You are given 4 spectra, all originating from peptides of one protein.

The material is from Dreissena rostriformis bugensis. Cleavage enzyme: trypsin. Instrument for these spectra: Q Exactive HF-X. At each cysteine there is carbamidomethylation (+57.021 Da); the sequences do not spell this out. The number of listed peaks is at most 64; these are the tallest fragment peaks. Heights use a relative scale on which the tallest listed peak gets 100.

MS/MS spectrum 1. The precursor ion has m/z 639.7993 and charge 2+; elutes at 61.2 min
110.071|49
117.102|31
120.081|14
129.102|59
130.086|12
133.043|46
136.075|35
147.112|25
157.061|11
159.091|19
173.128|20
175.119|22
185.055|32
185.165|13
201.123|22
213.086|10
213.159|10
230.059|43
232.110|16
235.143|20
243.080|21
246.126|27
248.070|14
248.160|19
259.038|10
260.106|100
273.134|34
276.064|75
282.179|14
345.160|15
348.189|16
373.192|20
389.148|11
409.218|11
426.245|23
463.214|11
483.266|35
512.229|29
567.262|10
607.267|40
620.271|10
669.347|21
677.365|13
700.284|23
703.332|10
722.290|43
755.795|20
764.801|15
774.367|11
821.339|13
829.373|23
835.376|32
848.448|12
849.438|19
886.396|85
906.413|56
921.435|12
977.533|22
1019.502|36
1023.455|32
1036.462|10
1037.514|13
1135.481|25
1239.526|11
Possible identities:
- VCIAIDGSDNSK, firm, 99%
Identified fragments:
110.071|49 ?
117.102|31 ?
120.081|14 ?
129.102|59 y1-H2O
130.086|12 y1-NH3
133.043|46 immonium C(cam)
136.075|35 ?
147.112|25 y1
157.061|11 ?
159.091|19 ?
173.128|20 ?
175.119|22 ?
185.055|32 ?
185.165|13 ?
201.123|22 ?
213.086|10 ?
213.159|10 ?
230.059|43 ?
232.110|16 a2
235.143|20 ?
243.080|21 ?
246.126|27 ?
248.070|14 ?
248.160|19 ?
259.038|10 ?
260.106|100 b2
273.134|34 ?
276.064|75 ?
282.179|14 ?
345.160|15 CIA internal
348.189|16 y3
373.192|20 b3
389.148|11 ?
409.218|11 ?
426.245|23 ?
463.214|11 y4
483.266|35 ?
512.229|29 ?
567.262|10 ?
607.267|40 y6
620.271|10 ?
669.347|21 ?
677.365|13 ?
700.284|23 ?
703.332|10 ?
722.290|43 y7
755.795|20 ?
764.801|15 ?
774.367|11 ?
821.339|13 ?
829.373|23 ?
835.376|32 y8
848.448|12 ?
849.438|19 ?
886.396|85 ?
906.413|56 y9
921.435|12 ?
977.533|22 ?
1019.502|36 y10
1023.455|32 ?
1036.462|10 ?
1037.514|13 ?
1135.481|25 ?
1239.526|11 ?

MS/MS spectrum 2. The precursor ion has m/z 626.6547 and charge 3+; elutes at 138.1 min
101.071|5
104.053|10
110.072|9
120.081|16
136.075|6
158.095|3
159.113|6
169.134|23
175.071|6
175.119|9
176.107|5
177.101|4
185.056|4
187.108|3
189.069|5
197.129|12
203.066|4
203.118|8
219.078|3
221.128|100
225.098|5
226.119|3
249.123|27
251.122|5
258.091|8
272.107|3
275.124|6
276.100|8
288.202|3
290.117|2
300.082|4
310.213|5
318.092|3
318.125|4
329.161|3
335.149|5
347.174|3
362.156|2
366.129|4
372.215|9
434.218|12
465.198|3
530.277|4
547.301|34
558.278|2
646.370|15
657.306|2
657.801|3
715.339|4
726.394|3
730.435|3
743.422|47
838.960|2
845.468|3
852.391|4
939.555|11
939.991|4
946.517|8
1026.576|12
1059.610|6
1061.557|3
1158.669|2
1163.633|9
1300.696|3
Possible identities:
- SDYVLHHSPVPVLVCR, good, 90%
Identified fragments:
101.071|5 ?
104.053|10 ?
110.072|9 immonium H
120.081|16 ?
136.075|6 immonium Y
158.095|3 y1-NH3
159.113|6 ?
169.134|23 PV-CO internal
175.071|6 a2
175.119|9 y1
176.107|5 ?
177.101|4 ?
185.056|4 b2-H2O
187.108|3 ?
189.069|5 ?
197.129|12 PV internal
203.066|4 b2
203.118|8 ?
219.078|3 ?
221.128|100 ?
225.098|5 HS internal
226.119|3 ?
249.123|27 ?
251.122|5 ?
258.091|8 ?
272.107|3 ?
275.124|6 HH internal
276.100|8 ?
288.202|3 ?
290.117|2 ?
300.082|4 ?
310.213|5 PVL internal
318.092|3 ?
318.125|4 y2-NH3
329.161|3 ?
335.149|5 y2
347.174|3 ?
362.156|2 HHS internal
366.129|4 b3
372.215|9 y6(2+)
434.218|12 y3
465.198|3 b4
530.277|4 y4-NH3
547.301|34 y4
558.278|2 ?
646.370|15 y5
657.306|2 ?
657.801|3 ?
715.339|4 b6
726.394|3 y6-NH3
730.435|3 ?
743.422|47 y6
838.960|2 ?
845.468|3 ?
852.391|4 b7
939.555|11 ?
939.991|4 ?
946.517|8 ?
1026.576|12 y9
1059.610|6 ?
1061.557|3 ?
1158.669|2 ?
1163.633|9 y10
1300.696|3 y11

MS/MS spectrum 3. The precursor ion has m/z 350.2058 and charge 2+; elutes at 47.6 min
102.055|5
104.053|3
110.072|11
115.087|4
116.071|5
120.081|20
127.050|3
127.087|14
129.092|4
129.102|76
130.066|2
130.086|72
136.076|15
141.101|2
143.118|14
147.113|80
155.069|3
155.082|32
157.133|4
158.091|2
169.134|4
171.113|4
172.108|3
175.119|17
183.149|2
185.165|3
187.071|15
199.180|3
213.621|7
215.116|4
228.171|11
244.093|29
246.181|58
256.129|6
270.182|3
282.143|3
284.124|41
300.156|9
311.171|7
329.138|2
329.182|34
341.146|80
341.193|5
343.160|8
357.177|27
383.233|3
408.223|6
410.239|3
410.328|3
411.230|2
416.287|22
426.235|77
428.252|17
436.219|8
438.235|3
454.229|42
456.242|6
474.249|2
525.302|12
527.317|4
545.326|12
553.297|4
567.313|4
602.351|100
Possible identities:
- PGEGIVK, firm, 99%
Identified fragments:
102.055|5 immonium E
104.053|3 ?
110.072|11 ?
115.087|4 ?
116.071|5 ?
120.081|20 ?
127.050|3 ?
127.087|14 a2
129.092|4 ?
129.102|76 y1-H2O
130.066|2 ?
130.086|72 y1-NH3
136.076|15 ?
141.101|2 ?
143.118|14 GI-CO internal
147.113|80 y1
155.069|3 ?
155.082|32 b2
157.133|4 ?
158.091|2 ?
169.134|4 ?
171.113|4 GI internal
172.108|3 ?
175.119|17 ?
183.149|2 ?
185.165|3 ?
187.071|15 GE internal
199.180|3 ?
213.621|7 ?
215.116|4 ?
228.171|11 y2-H2O
244.093|29 GEG internal
246.181|58 y2
256.129|6 a3
270.182|3 GIV internal
282.143|3 EGI-H2O internal
284.124|41 b3
300.156|9 EGI internal
311.171|7 ?
329.138|2 ?
329.182|34 ?
341.146|80 b4
341.193|5 ?
343.160|8 ?
357.177|27 GEGI internal
383.233|3 ?
408.223|6 ?
410.239|3 ?
410.328|3 ?
411.230|2 ?
416.287|22 y4
426.235|77 a5
428.252|17 ?
436.219|8 b5-H2O
438.235|3 ?
454.229|42 b5
456.242|6 ?
474.249|2 ?
525.302|12 a6
527.317|4 y5-H2O
545.326|12 y5
553.297|4 b6
567.313|4 ?
602.351|100 y6

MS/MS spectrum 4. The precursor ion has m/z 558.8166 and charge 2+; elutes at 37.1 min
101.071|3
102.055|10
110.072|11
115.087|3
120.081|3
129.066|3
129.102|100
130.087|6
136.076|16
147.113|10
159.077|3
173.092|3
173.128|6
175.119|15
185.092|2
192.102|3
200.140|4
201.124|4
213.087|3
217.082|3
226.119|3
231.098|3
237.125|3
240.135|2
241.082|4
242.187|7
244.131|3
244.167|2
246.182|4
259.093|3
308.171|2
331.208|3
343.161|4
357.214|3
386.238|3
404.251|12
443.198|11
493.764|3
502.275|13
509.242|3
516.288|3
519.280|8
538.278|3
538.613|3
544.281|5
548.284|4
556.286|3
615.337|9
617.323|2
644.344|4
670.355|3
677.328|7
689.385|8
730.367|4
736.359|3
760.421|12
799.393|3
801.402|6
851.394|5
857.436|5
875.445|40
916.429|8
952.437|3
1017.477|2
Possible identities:
- LKDAGIDGTVK, firm, 99%
Identified fragments:
101.071|3 ?
102.055|10 ?
110.072|11 ?
115.087|3 ?
120.081|3 ?
129.066|3 ?
129.102|100 y1-H2O
130.087|6 y1-NH3
136.076|16 ?
147.113|10 y1
159.077|3 ?
173.092|3 ?
173.128|6 ?
175.119|15 ?
185.092|2 ?
192.102|3 ?
200.140|4 ?
201.124|4 ?
213.087|3 ?
217.082|3 ?
226.119|3 ?
231.098|3 ?
237.125|3 ?
240.135|2 ?
241.082|4 ?
242.187|7 b2
244.131|3 ?
244.167|2 ?
246.182|4 y2
259.093|3 ?
308.171|2 y6-NH3(2+)
331.208|3 ?
343.161|4 GIDG internal
357.214|3 b3
386.238|3 y4-H2O
404.251|12 y4
443.198|11 ?
493.764|3 y10-NH3(2+)
502.275|13 y10(2+)
509.242|3 ?
516.288|3 ?
519.280|8 y5
538.278|3 ?
538.613|3 ?
544.281|5 ?
548.284|4 ?
556.286|3 ?
615.337|9 y6-NH3
617.323|2 ?
644.344|4 ?
670.355|3 ?
677.328|7 ?
689.385|8 y7
730.367|4 ?
736.359|3 ?
760.421|12 y8
799.393|3 ?
801.402|6 ?
851.394|5 ?
857.436|5 y9-H2O
875.445|40 y9
916.429|8 ?
952.437|3 ?
1017.477|2 ?

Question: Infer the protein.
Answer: UspA domain-containing protein (DPMN_016795, A0A9D4S5V4, Dreissena polymorpha).

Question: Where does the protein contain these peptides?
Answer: VCIAIDGSDNSK (12-23), LKDAGIDGTVK (91-101), PGEGIVK (108-114), SDYVLHHSPVPVLVCR (143-158).

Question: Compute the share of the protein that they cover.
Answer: 46 of 165 residues; coverage 28%.